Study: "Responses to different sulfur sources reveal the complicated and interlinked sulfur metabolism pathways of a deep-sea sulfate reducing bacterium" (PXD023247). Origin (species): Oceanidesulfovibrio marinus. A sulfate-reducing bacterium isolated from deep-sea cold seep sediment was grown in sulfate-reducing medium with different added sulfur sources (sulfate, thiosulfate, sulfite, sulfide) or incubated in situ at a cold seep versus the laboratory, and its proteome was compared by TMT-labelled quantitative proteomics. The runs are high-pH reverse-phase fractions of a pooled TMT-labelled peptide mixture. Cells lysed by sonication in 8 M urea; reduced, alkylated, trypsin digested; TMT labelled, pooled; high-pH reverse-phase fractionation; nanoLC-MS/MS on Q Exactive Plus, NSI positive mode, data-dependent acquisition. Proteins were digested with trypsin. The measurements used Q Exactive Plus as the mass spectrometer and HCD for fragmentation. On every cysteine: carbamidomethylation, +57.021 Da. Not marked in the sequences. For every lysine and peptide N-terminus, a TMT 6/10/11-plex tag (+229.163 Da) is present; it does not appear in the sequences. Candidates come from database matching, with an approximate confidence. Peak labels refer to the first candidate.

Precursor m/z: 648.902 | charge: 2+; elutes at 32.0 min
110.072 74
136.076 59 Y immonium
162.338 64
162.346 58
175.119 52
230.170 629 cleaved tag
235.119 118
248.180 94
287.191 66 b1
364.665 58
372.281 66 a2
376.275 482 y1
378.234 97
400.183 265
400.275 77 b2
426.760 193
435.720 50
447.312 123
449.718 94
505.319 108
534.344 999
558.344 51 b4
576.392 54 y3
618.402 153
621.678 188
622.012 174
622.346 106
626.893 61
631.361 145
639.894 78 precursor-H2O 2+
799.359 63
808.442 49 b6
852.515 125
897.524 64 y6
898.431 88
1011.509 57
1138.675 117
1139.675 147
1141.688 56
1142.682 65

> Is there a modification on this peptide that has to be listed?
No modifications to list.

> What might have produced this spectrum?
  GIGTYSIK | 0.99

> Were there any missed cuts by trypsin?
No.

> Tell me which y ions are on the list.
y1, y3 and y6.

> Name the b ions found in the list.
b1, b2, b4 and b6.

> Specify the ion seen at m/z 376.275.
Peak m/z 376.275 -> y1: the last residue (K), charge 1+.